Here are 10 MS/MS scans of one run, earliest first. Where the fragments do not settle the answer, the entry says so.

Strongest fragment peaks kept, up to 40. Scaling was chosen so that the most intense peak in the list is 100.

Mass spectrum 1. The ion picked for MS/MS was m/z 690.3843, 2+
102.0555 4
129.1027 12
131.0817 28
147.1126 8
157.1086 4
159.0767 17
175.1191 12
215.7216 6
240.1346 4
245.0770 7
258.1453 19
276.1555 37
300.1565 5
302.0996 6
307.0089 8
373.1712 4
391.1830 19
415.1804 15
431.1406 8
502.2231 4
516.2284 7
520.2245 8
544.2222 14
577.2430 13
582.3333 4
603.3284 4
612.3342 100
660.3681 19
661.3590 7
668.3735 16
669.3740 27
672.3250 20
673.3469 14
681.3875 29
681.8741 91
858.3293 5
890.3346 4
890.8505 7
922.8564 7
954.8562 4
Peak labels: 612.3342 [y13 2+], 681.8741 [parent-NH3 2+], 681.3875 [parent-H2O 2+], 175.1191 [y1], 157.1086 [y1-H2O], 582.3333 [y6], 603.3284 [b13 2+], 240.1346 [int. APA]
Peptide matches: {"RATAAGNRPAPAAR": "weak"}

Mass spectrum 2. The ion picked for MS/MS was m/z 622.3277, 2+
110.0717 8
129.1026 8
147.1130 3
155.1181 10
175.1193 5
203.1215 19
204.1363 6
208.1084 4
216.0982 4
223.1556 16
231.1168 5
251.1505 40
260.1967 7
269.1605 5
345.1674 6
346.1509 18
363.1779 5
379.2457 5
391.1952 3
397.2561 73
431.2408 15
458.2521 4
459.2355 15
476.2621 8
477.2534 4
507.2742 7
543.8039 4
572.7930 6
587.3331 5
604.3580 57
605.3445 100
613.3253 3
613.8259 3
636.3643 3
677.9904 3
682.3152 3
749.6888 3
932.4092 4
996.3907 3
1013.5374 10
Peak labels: 203.1215 [a2], 1013.5374 [y10], 110.0717 [immonium H], 129.1026 [y1-H2O], 507.2742 [y10 2+], 204.1363 [y2], 572.7930 [y11 2+], 231.1168 [b2], 613.8259 [parent-H2O 2+ 13C], 147.1130 [y1], 613.3253 [parent-H2O 2+]
Peptide matches: {"VMSGGTHELKGK": "strong"}
Mass error: +1.4 ppm
Bonds covered: 4 of 11
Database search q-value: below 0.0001
Residues whose order the peaks leave open: S3-K10

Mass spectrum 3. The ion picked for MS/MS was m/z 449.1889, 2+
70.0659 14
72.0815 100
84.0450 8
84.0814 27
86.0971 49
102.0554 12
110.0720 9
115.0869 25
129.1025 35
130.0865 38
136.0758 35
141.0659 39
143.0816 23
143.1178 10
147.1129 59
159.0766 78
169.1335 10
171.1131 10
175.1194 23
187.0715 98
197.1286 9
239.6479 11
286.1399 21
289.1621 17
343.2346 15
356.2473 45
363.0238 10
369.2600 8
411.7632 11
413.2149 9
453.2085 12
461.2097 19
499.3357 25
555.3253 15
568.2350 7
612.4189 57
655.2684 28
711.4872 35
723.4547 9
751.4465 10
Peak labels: 136.0758 [immonium Y], 175.1194 [y1], 461.2097 [y4], 289.1621 [y2], 102.0554 [a1]
Peptide matches: {"(ac)-SSGYGDNR": "strong"}
Mass error: +0.9 ppm
Bonds covered: 3 of 7
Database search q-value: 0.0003
Residues whose order the peaks leave open: S1-Y4, G5-D6
Further peaks fit a co-eluting peptide: GEVLRPVK [z=2] - 147.1129 [y1], 187.0715 [b2], 286.1399 [b3], 343.2346 [y3], 499.3357 [y4], 555.3253 [b5], 612.4189 [y5], 711.4872 [y6], 751.4465 [b7]

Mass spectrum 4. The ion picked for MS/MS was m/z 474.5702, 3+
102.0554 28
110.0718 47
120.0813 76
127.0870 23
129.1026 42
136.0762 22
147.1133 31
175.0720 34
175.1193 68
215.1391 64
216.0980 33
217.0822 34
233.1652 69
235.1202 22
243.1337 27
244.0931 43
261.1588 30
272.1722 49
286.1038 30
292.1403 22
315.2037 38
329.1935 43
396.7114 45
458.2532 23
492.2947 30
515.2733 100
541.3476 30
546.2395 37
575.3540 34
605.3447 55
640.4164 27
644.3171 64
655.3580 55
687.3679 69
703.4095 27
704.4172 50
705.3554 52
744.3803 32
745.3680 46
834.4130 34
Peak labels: 175.1193 [y1], 110.0718 [immonium H], 329.1935 [y3], 546.2395 [y5], 744.3803 [y7]
Peptide matches: {"NDTPHIVVGC(cam)PGR": "strong"}
Mass error: +0.4 ppm
Bonds covered: 4 of 12
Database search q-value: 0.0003
Residues whose order the peaks leave open: N1-I6, G9-C10, P11-G12
Further peaks fit a co-eluting peptide: DSTEGWPR [z=2] - 272.1722 [y2], 458.2532 [y3], 515.2733 [y4], 644.3171 [y5], 745.3680 [y6]

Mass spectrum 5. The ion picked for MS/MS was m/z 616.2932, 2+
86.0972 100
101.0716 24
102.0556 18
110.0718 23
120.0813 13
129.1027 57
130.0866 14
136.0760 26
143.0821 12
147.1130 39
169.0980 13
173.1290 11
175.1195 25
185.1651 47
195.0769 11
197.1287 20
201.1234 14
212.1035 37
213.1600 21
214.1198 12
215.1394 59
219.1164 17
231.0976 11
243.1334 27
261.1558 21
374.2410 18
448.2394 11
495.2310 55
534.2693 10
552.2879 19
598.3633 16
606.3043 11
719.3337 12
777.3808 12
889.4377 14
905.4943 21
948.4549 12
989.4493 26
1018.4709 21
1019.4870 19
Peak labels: 86.0972 [immonium L/I], 215.1394 [a2], 129.1027 [y1-H2O], 495.2310 [y8 2+], 147.1130 [y1], 243.1334 [b2], 989.4493 [y8], 101.0716 [immonium Q], 110.0718 [immonium H], 102.0556 [immonium E], 130.0866 [y1-NH3], 120.0813 [immonium F], 777.3808 [y6]
Peptide matches: {"LEPDMHSFQK": "strong"}
Mass error: +1.2 ppm
Bonds covered: 3 of 9
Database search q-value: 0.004
Residues whose order the peaks leave open: L1-E2, P3-D4, M5-Q9

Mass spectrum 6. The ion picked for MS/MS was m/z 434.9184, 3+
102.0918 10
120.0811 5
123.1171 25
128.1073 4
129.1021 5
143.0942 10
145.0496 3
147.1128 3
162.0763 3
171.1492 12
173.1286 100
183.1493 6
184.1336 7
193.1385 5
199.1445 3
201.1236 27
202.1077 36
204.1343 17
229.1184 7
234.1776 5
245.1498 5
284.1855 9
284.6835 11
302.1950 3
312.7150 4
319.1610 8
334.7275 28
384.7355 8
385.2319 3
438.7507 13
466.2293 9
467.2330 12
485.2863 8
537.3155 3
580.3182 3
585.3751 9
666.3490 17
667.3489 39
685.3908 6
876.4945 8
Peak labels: 438.7507 [y7 2+], 171.1492 [a2], 876.4945 [y7], 129.1021 [y1-H2O], 120.0811 [immonium F], 199.1445 [b2], 147.1128 [y1], 537.3155 [y4]
Peptide matches: {"VVEVPLESFRK": "strong"}
Mass error: -0.7 ppm
Bonds covered: 4 of 10
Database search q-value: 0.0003
Residues whose order the peaks leave open: E3-V4, P5-E7, S8-R10

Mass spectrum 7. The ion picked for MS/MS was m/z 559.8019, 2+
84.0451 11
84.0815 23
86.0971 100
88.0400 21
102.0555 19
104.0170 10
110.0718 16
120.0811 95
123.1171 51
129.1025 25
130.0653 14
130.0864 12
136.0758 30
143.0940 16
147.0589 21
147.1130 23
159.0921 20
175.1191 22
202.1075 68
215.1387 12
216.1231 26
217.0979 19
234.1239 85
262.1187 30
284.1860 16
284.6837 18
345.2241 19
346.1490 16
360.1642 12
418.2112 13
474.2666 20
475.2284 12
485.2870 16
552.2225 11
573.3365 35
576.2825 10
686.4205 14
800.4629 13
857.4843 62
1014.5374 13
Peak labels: 86.0971 [immonium L/I], 120.0811 [immonium F], 234.1239 [a2], 857.4843 [y8], 573.3365 [y5], 262.1187 [b2], 175.1191 [y1], 474.2666 [y4], 345.2241 [y3], 102.0555 [immonium E], 686.4205 [y6], 800.4629 [y7], 84.0451 [immonium E-H2O]
Peptide matches: {"NFGNIVEGLR": "very strong"}
Mass error: +1.1 ppm
Bonds covered: 7 of 9
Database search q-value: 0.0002
Residues whose order the peaks leave open: N1-F2, G8-L9

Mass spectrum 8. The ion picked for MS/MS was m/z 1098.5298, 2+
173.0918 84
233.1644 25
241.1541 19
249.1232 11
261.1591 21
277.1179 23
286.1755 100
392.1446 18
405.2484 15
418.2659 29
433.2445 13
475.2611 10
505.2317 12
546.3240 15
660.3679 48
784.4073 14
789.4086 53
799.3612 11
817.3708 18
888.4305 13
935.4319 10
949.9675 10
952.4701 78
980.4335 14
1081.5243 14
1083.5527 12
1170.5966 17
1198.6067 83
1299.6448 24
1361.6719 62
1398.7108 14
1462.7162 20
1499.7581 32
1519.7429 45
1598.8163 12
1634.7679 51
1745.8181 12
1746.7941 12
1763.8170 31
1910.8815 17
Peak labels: 286.1755 [b3], 173.0918 [b2], 1198.6067 [y10], 952.4701 [y8], 1361.6719 [y11], 789.4086 [y7], 1634.7679 [y14], 660.3679 [y6], 1519.7429 [y13], 1763.8170 [y15], 418.2659 [y4], 233.1644 [int. LF-CO], 277.1179 [int. FE], 261.1591 [int. LF], 1462.7162 [y12], 392.1446 [int. FED], 817.3708 [b8-H2O], 1910.8815 [y16], 405.2484 [a4], 546.3240 [y5], 980.4335 [b9-H2O], 1081.5243 [y9-H2O], 433.2445 [b4], 505.2317 [int. LFED], 1746.7941 [y15-NH3], 249.1232 [int. FE-CO]
Peptide matches: {"TALFEDGTYVFYENQGTIK": "very strong"}
Mass error: +1.3 ppm
Bonds covered: 13 of 18
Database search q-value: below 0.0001
Residues whose order the peaks leave open: T1-A2, V10-F11, G16-K19

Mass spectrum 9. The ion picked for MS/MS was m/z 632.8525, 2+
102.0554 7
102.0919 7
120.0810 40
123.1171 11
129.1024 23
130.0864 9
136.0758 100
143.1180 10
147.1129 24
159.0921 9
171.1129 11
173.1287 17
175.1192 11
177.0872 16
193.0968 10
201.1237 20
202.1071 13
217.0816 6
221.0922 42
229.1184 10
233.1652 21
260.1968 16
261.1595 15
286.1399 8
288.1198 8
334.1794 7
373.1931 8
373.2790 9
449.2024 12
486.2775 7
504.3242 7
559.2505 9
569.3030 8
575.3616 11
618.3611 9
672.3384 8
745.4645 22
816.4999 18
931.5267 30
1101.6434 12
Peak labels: 136.0758 [immonium Y], 221.0922 [b2], 931.5267 [y9], 147.1129 [y1], 129.1024 [y1-H2O], 745.4645 [y7], 201.1237 [int. LD-CO], 816.4999 [y8], 260.1968 [y2], 1101.6434 [y11], 449.2024 [b4], 171.1129 [int. GL], 575.3616 [y5], 193.0968 [a2], 143.1180 [int. GL-CO], 229.1184 [int. LD], 130.0864 [y1-NH3], 373.2790 [y3], 559.2505 [b6-H2O], 286.1399 [int. GLD], 373.1931 [int. GLAM], 672.3384 [b7-H2O], 504.3242 [y4], 334.1794 [b3]
Peptide matches: {"YGLDAGLAMIIK": "very strong"}
Mass error: +0.6 ppm
Bonds covered: 10 of 11
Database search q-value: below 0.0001
Residues whose order the peaks leave open: G6-L7

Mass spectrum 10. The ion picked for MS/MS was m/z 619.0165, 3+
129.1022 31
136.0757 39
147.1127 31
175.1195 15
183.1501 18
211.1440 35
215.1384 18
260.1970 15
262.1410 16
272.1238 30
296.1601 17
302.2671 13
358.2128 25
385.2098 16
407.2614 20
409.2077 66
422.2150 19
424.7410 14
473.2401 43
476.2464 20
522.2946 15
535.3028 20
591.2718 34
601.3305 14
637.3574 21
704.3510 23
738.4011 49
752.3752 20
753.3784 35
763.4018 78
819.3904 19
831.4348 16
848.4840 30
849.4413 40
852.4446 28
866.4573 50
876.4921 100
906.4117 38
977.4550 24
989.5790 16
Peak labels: 876.4921 [b8], 763.4018 [b7], 866.4573 [y7], 738.4011 [y6], 849.4413 [y7-NH3], 147.1127 [y1], 129.1022 [y1-H2O], 637.3574 [y5], 535.3028 [b5], 407.2614 [y3], 422.2150 [b4], 989.5790 [b9], 260.1970 [y2], 601.3305 [b11-NH3 2+]
Peptide matches: {"NGIHILDLIQTTEFLK": "very strong"}
Mass error: +1.4 ppm
Bonds covered: 10 of 15
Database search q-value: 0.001
Residues whose order the peaks leave open: N1-H4, L6-D7, T12-E13

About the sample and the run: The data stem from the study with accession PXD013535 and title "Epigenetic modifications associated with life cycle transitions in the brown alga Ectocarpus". Sample species: Ectocarpus siliculosus. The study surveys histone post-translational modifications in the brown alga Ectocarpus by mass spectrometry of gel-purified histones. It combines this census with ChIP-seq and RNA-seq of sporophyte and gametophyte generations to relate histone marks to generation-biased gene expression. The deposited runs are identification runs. The sample: strain: Ec32; material: histones from isolated nuclei; extract: acid-extracted histones, SDS-PAGE gel band, protease digest. Proteins were proteolysed with trypsin. Tandem mass spectra were obtained on Q Exactive HF-X by means of HCD fragmentation.